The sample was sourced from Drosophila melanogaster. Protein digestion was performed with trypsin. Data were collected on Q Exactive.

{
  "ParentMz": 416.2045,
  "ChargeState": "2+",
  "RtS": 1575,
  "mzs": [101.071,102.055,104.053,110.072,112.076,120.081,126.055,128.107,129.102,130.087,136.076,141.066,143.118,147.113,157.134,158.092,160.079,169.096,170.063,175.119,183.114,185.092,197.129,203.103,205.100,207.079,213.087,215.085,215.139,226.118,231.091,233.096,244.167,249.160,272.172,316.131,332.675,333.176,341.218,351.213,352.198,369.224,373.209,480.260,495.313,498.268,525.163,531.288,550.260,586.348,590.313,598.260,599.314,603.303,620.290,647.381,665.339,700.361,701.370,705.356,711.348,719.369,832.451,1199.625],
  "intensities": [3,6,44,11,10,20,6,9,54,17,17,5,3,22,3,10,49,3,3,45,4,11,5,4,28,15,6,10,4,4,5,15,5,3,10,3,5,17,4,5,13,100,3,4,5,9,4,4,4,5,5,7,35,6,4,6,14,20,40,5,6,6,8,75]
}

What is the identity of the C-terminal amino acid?
R = arginine.

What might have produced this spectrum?
1. MTTEPPR (99%)

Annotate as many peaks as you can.
ion	m/z
imm E	102.06
imm M	104.05
y1-17	158.09
y1	175.12
a2	205.10
b2-18	215.09
b2	233.10
y2	272.17
b3-18	316.13
y3-18	351.21
y3-17	352.20
y3	369.22
y4-18	480.26
y4	498.27
y5	599.31
y6	700.36

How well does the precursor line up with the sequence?
m/z (calc) = 416.2051; error = -1.4 ppm.